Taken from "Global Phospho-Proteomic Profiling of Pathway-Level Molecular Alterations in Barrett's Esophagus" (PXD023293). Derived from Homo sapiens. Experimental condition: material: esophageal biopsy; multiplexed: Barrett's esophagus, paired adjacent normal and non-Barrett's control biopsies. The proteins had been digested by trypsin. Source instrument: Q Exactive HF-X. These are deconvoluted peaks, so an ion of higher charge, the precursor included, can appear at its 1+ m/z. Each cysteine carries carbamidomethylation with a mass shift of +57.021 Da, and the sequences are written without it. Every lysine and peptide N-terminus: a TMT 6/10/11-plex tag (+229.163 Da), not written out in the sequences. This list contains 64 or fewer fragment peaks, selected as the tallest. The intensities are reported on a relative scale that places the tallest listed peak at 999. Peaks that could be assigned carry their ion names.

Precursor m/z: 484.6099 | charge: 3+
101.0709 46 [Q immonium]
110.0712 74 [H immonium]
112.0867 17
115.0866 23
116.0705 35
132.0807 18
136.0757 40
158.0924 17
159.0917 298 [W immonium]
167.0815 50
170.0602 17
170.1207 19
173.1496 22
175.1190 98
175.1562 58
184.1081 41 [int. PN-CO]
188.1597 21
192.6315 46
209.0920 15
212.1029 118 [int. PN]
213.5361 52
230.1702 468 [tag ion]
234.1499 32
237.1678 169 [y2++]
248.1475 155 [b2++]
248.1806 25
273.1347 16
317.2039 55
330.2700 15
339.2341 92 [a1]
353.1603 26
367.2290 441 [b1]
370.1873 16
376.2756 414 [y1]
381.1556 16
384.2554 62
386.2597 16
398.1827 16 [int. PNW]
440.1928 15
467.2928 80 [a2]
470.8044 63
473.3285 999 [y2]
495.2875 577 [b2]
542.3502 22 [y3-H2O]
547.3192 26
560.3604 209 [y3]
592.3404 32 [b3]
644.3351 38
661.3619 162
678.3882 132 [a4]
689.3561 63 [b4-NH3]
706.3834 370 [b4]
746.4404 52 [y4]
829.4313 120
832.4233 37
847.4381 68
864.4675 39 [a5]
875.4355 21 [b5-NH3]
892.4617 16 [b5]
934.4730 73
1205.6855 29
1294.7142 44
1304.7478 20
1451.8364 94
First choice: HQPNWSPK, near certain, 99%
Modifications: only the fixed ones | Elemental formula: C61[13C]8H104N16[15N]2O16 | Precursor error: -0.6 ppm | Matched intensity: 75% | Bonds covered: 7 of 7 | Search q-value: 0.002 | Source protein: Adenosine deaminase (ADA, P00813) | Location: 157-164